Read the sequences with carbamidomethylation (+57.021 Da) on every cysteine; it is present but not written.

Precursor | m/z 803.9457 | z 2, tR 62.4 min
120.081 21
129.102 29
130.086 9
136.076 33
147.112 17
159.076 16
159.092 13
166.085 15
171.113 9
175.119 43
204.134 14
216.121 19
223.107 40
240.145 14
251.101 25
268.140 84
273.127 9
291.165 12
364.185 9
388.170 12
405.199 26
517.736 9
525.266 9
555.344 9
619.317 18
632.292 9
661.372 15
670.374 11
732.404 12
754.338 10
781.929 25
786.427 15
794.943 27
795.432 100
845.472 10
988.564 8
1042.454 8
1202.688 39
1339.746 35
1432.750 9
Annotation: 120.081 is immonium F; 159.076 is int(GT); 171.113 is int(LG); 175.119 is y1; 240.145 is a2; 268.140 is b2; 388.170 is b3-NH3; 405.199 is b3; 619.317 is y6; 632.292 is b5-NH3; 661.372 is y12-H2O++; 670.374 is y12++; 732.404 is y7; 794.943 is prec-H2O++; 795.432 is prec-NH3++; 845.472 is y8; 988.564 is b8; 1202.688 is y11; 1339.746 is y12; 1432.750 is b13
Proposed peptides:
1. [Gln->pyro-Glu]-QRHPFLLLGTTANR	highly likely
Mods: cyclisation to pyroglutamate on the N-terminus
Formula: C72H115N23O19
Precursor mass error: +1.8 ppm
Share of listed intensity explained: 61%
From protein: Mannose-1-phosphate guanylyltransferase regulatory subunit alpha (Gmppa, Q922H4)
Location: 133-146
Precursor neutral mass: 1605.877 Da

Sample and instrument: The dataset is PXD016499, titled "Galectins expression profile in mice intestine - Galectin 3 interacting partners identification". Sample source (organism): Mus musculus. Jejunum enterocyte lysates (Triton X-100/NP40); lactose-agarose pull-down with on-bead trypsin/LysC digestion, or Gal3-His Ni-NTA pull-down, SDS-PAGE band, in-gel digestion, StageTip desalting; nanoLC-MS/MS on Q Exactive HF-X or Orbitrap Fusion. Proteins were subjected to digestion with trypsin. MS2 fragmentation method: HCD.